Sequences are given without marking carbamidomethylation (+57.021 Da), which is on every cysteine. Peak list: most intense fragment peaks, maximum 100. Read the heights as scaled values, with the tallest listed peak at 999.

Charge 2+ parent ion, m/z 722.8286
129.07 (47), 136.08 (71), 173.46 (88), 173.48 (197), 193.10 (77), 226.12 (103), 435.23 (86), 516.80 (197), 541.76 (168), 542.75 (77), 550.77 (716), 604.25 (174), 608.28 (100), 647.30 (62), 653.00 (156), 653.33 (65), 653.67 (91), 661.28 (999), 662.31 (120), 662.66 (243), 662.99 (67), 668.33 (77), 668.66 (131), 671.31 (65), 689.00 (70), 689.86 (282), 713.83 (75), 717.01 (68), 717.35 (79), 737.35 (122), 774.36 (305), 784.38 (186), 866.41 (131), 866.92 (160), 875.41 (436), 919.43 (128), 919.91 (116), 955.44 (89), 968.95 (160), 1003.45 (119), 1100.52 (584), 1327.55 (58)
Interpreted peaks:
mz,ion
604.25,y5
661.28,y6
774.36,y7
875.41,y8
1100.52,y10
550.77,y10++
608.28,y11++
129.07,b2
671.31,b7
784.38,b8
541.76,y10-H2O++
713.83,p-H2O++
226.12,internal PQ
Potential peptides:
* GATDPQTLGPCGDR (prob. 0.99)
Molecular formula: C57H93N19O23S
Calculated mass: 1443.6412 Da
Mass error: +1.0 ppm
Bonds covered: 7 of 13
Protein's organism: Schizosaccharomyces japonicus
Observed mass: 1443.643 Da
Order taken from the database: G1-A2, P5-Q6, P10-R14

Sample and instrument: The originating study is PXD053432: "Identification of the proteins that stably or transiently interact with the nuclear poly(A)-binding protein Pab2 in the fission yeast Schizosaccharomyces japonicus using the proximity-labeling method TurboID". The material is from Schizosaccharomyces japonicus. Sample details: material: vegetative cells; genotype: parental strain (untagged); treatment: no bait (parental control); extract: streptavidin enrichment of biotinylated proteins. Proteolytic enzyme: trypsin. Spectra from Orbitrap Fusion, fragmentation method HCD.